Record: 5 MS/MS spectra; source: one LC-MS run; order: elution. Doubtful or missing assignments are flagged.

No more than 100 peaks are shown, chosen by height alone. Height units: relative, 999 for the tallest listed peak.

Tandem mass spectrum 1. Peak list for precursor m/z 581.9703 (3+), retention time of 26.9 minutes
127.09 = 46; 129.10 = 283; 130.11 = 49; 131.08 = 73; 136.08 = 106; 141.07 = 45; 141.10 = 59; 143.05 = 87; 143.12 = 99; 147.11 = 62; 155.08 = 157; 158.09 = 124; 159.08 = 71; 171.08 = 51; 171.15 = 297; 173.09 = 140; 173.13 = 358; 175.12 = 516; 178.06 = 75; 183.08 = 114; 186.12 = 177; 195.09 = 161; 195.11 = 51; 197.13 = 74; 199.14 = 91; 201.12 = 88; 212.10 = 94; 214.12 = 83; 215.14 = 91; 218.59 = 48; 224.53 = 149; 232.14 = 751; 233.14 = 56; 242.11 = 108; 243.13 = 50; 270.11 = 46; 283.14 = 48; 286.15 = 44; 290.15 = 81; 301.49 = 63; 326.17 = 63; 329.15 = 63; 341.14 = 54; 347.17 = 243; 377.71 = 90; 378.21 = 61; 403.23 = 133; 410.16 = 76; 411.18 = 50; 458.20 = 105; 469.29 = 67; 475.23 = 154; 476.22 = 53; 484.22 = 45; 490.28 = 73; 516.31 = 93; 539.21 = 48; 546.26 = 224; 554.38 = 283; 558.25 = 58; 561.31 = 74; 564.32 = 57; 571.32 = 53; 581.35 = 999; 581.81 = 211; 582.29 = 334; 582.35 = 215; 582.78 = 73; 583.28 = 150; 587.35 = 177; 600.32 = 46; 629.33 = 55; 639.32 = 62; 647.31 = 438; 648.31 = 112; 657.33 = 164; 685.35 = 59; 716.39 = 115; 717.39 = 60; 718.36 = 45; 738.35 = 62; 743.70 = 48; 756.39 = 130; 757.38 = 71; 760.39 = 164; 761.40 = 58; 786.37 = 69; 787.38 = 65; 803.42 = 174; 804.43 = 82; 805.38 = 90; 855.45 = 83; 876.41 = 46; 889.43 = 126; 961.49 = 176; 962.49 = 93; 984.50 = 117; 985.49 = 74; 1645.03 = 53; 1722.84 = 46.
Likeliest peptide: VVGKDAEGVEITAQN[+0.9840]GR
Conf.: 99%
Identified fragments:
  158.09 y1-17
  171.15 a2
  175.12 y1
  199.14 b2
  232.14 y2
  233.14 y2 isotope
  347.17 y3
  458.20 y4-17
  475.23 y4
  546.26 y5
  647.31 y6
  756.39 b8
  760.39 y7
  761.40 y7 isotope
  855.45 b9
  889.43 y8
  984.50 b10

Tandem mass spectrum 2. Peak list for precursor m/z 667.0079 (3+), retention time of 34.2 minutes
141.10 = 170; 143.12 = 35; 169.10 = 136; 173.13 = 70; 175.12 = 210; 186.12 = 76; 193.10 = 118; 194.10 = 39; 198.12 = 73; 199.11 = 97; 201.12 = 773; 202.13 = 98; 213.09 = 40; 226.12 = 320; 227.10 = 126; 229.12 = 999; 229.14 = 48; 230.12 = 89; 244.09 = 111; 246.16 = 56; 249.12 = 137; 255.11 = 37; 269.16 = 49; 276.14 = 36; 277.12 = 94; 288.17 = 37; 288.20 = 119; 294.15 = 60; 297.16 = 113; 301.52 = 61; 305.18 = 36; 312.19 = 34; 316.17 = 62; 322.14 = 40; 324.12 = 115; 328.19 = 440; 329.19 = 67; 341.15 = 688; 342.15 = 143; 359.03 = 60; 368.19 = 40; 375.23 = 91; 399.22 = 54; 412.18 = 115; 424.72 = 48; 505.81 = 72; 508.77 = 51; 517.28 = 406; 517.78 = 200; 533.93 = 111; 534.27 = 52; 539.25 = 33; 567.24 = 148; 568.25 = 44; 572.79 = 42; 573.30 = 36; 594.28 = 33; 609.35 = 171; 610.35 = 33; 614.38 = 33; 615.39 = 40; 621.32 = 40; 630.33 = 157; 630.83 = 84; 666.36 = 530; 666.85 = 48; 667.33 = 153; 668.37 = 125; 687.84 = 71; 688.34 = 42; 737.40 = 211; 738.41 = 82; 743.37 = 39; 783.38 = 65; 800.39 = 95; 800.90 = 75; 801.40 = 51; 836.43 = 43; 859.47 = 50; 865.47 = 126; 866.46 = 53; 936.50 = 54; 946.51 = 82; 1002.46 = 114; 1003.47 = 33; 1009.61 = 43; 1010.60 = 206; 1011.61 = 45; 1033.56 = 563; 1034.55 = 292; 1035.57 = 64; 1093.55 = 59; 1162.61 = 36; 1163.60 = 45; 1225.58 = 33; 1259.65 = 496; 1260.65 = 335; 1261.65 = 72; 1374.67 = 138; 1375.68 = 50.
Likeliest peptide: DLVAPQDPEPAQAGPHSLR isolated at M+1
Conf.: 99%
Identified fragments:
  141.10 AP-28 internal
  169.10 AP internal
  175.12 y1
  198.12 PQ-28 internal
  199.11 PE-28 internal
  201.12 a2
  202.13 a2 isotope
  213.09 DP internal
  226.12 PQ internal
  227.10 PE internal
  229.12 b2
  230.12 b2 isotope
  244.09 QD internal
  288.20 y2
  297.16 APQ internal
  305.18 y5^2
  328.19 b3
  329.19 b3 isotope
  341.15 PQD internal
  342.15 PQD internal isotope
  368.19 PAQA internal
  375.23 y3
  399.22 b4
  412.18 APQD internal
  424.72 y8-17^2
  508.77 y10-17^2
  517.28 y10^2
  517.78 y10^2 isotope
  572.79 y11-18^2
  573.30 y11-18^2 isotope
  609.35 y5
  610.35 y5 isotope
  621.32 y12-18^2
  630.33 y12^2
  630.83 y12^2 isotope
  687.84 y13^2
  688.34 y13^2 isotope
  737.40 y7
  738.41 y7 isotope
  743.37 y14-17^2
  800.39 y15^2
  800.90 y15^2 isotope
  801.40 y15^2 2nd isotope
  836.43 b8
  865.47 y8
  866.46 y8 isotope
  936.50 y9
  1033.56 y10
  1162.61 y11
  1259.65 y12
  1260.65 y12 isotope
  1261.65 y12 2nd isotope
  1374.67 y13
  1375.68 y13 isotope

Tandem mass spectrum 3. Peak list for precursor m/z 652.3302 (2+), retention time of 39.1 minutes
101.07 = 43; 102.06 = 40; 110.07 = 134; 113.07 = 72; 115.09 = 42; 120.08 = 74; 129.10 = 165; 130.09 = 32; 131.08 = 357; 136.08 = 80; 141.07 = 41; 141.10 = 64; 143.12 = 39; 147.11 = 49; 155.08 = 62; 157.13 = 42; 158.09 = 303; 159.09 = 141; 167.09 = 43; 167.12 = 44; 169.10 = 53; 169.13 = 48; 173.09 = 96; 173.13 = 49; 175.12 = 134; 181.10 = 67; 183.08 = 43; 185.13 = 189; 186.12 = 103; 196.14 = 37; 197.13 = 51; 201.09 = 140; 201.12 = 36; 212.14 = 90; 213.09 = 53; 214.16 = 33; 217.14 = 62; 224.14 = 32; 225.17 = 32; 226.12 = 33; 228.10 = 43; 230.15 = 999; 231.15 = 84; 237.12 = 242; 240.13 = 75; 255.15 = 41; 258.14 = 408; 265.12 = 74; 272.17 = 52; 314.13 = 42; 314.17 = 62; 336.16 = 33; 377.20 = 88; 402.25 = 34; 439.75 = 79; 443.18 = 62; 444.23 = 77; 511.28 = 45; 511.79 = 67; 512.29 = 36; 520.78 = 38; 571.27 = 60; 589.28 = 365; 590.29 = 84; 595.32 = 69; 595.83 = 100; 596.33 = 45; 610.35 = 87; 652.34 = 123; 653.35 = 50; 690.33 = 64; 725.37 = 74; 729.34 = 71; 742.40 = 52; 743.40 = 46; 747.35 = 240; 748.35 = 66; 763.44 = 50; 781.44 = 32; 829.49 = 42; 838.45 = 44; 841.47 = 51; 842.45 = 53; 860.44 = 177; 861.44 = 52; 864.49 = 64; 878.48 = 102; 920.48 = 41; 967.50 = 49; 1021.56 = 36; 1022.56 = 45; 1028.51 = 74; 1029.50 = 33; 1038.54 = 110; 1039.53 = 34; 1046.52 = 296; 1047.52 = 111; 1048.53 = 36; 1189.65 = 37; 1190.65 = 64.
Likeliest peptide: [+57.0215]-TVWLGTPDTEK
Conf.: 70%
Identified fragments:
  102.06 immonium E
  129.10 y1-18
  130.09 y1-17
  131.08 a1
  147.11 y1
  159.09 immonium W
  213.09 PD internal
  230.15 a2
  231.15 a2 isotope
  240.13 b2-18
  258.14 b2
  314.13 TPD internal
  377.20 y3
  443.18 PDTE internal
  444.23 b3
  571.27 y5-18
  589.28 y5
  590.29 y5 isotope
  690.33 y6
  729.34 y7-18
  747.35 y7
  748.35 y7 isotope
  860.44 y8
  861.44 y8 isotope
  1028.51 b9
  1046.52 y9
  1047.52 y9 isotope
  1048.53 y9 2nd isotope

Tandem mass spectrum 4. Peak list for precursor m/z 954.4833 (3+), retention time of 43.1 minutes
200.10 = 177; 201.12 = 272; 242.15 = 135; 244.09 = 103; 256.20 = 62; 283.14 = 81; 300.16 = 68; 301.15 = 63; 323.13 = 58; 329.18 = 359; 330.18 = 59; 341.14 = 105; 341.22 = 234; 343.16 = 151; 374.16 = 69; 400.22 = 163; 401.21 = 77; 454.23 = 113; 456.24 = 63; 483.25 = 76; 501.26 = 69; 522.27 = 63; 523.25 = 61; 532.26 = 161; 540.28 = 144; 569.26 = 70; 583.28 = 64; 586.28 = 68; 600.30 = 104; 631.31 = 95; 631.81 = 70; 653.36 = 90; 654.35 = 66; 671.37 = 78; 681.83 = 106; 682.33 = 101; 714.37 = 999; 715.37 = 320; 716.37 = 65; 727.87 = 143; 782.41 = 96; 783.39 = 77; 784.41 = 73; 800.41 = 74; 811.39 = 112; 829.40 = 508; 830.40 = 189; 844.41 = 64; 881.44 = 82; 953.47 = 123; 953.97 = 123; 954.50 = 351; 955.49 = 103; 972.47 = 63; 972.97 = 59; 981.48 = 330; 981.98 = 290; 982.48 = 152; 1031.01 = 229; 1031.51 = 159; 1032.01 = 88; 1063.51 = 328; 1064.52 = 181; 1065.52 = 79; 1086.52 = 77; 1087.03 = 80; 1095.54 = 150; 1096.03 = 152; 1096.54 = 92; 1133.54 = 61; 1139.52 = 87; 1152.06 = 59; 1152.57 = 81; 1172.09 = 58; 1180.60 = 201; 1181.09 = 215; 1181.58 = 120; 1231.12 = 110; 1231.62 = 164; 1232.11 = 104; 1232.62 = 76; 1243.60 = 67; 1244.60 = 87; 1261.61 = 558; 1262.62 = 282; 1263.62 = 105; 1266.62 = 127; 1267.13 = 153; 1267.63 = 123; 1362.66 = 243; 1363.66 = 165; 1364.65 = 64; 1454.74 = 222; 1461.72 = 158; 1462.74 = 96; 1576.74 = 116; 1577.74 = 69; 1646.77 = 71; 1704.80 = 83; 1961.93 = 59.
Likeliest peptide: SLQATGLEVGSIQDVTPTPHN[+0.9840]GC[+57.0215]RPPK isolated at M+1
Conf.: 90%
From protein: Small ribosomal subunit protein uS11 (rpsK, A0ABY6ICE3) | Residues: 104-130 | Taxon: Streptomyces peucetius
Identified fragments:
  200.10 QA internal
  201.12 b2
  242.15 LQ internal
  244.09 QD internal
  283.14 QAT-18 internal
  300.16 GLE internal
  301.15 QAT internal
  329.18 b3
  330.18 b3 isotope
  341.22 y3
  343.16 QDV internal
  374.16 GC[+57.0215]R internal
  400.22 b4
  456.24 IQDV internal
  483.25 b5-18
  501.26 b5
  532.26 y9^2
  540.28 b6-18
  631.31 y11^2
  631.81 y11^2 isotope
  653.36 b7-18
  654.35 b7-17
  671.37 b7
  681.83 y12^2
  682.33 y12^2 isotope
  714.37 y6
  715.37 y6 isotope
  782.41 b8-18
  783.39 b8-17
  800.41 b8
  829.40 y7
  830.40 y7 isotope
  844.41 y15-17^2
  972.47 y18-18^2
  972.97 y18-18^2 isotope
  981.48 y18^2
  981.98 y18^2 isotope
  982.48 y18^2 2nd isotope
  1031.01 y19^2
  1031.51 y19^2 isotope
  1032.01 y19^2 2nd isotope
  1063.51 y9
  1064.52 y9 isotope
  1065.52 y9 2nd isotope
  1086.52 y20-18^2
  1087.03 y20-18^2 isotope
  1095.54 y20^2
  1096.03 y20^2 isotope
  1096.54 y20^2 2nd isotope
  1152.06 y21^2
  1152.57 y21^2 isotope
  1180.60 y22^2
  1181.09 y22^2 isotope
  1181.58 y22^2 2nd isotope
  1231.12 y23^2
  1231.62 y23^2 isotope
  1232.11 y23^2 2nd isotope
  1232.62 y23^2 3rd isotope
  1243.60 y11-18
  1244.60 y11-17
  1261.61 y11
  1262.62 y11 isotope
  1263.62 y11 2nd isotope
  1266.62 y24^2
  1267.13 y24^2 isotope
  1267.63 y24^2 2nd isotope
  1362.66 y12
  1363.66 y12 isotope
  1461.72 y13
  1576.74 y14
  1577.74 y14 isotope
  1704.80 y15
  1961.93 y18

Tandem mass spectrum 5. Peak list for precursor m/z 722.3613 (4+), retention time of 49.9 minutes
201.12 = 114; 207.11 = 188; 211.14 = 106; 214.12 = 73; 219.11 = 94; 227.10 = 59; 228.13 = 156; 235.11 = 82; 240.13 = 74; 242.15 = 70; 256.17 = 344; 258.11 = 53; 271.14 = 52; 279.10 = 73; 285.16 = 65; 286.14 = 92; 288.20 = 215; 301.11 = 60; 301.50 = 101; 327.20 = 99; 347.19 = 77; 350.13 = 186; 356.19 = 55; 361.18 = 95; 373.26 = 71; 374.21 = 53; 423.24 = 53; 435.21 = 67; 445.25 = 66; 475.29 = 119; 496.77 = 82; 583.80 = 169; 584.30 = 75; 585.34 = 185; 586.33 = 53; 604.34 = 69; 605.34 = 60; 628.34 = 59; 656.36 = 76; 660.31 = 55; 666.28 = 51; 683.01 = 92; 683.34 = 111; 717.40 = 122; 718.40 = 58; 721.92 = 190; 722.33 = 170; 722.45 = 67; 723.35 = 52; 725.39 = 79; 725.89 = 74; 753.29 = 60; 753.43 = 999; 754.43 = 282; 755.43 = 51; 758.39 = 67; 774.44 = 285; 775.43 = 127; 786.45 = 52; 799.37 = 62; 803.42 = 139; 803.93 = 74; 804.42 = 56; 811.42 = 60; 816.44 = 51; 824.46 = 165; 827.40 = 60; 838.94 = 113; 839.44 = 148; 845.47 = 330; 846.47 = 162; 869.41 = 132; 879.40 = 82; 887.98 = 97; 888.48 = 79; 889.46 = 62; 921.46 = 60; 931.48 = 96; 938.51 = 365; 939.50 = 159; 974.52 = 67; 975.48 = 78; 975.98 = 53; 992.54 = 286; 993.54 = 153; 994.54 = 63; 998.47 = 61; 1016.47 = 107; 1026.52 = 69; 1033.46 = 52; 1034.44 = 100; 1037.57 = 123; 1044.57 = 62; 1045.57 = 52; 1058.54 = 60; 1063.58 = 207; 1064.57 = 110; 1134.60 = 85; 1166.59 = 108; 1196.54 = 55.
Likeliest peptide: AAIAYDIGGRGDQSFNDAAFAGLEKAEK isolated at M+1
Conf.: 90%
Identified fragments:
  228.13 IGG internal
  242.15 AGL internal
  256.17 b3
  286.14 DIG internal
  301.11 GDQ internal
  327.20 b4
  347.19 y3
  350.13 AYD internal
  423.24 y8^2
  475.29 y4
  496.77 y9^2
  586.33 y5-18
  604.34 y5
  605.34 y5 isotope
  717.40 y6
  718.40 y6 isotope
  774.44 y7
  799.37 y23^3
  845.47 y8
  974.52 y9-18
  992.54 y9
  993.54 y9 isotope
  994.54 y9 2nd isotope
  1063.58 y10
  1134.60 y11

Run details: The sample was obtained from Streptomyces peucetius subsp. caesius. Proteolysis was carried out with trypsin. Which instrument and fragmentation? Q Exactive HF and HCD.